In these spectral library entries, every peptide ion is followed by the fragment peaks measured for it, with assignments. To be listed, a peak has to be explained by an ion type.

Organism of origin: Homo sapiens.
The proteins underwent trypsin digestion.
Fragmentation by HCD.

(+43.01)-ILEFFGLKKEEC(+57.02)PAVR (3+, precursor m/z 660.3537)
120.081 / 139 (imm(F))
129.102 / 1000 (a1+)
157.097 / 408 (b1+)
175.119 / 166 (y1+)
205.097 / 26 (int FG)
215.139 / 80 (int LE-CO)
242.186 / 57 (a2+)
243.134 / 230 (int LE)
249.123 / 69 (int EF-CO)
257.197 / 64 (int KK)
267.149 / 65 (int FF-CO)
270.181 / 211 (b2+)
277.118 / 56 (int EF)
295.144 / 52 (int FF)
352.165 / 123 (int FFG)
390.202 / 64 (int LEF)
399.223 / 111 (b3+)
442.276 / 181 (y4+)
465.248 / 36 (int FFGL)
481.207 / 31 (int EFFG)
494.746 / 65 (y8++)
527.612 / 26 (y13+++)
558.794 / 161 (y9++)
602.307 / 167 (y5+)
615.337 / 52 (y10++)
643.847 / 250 (y11++)
708.378 / 23 (y12-H2O++)
717.381 / 315 (y12++)
731.349 / 171 (y6+)
790.915 / 344 (y13++)
842.383 / 21 (y7-H2O+)
846.430 / 127 (y14-H2O++)
855.436 / 358 (y14++)
860.391 / 362 (y7+)
903.464 / 28 (y15-NH3++)
911.977 / 293 (y15++)
971.465 / 21 (y8-NH3+)
988.486 / 518 (y8+)
1116.581 / 239 (y9+)
1229.666 / 43 (y10+)
1286.686 / 129 (y11+)
1433.755 / 47 (y12+)
P(correct): 99%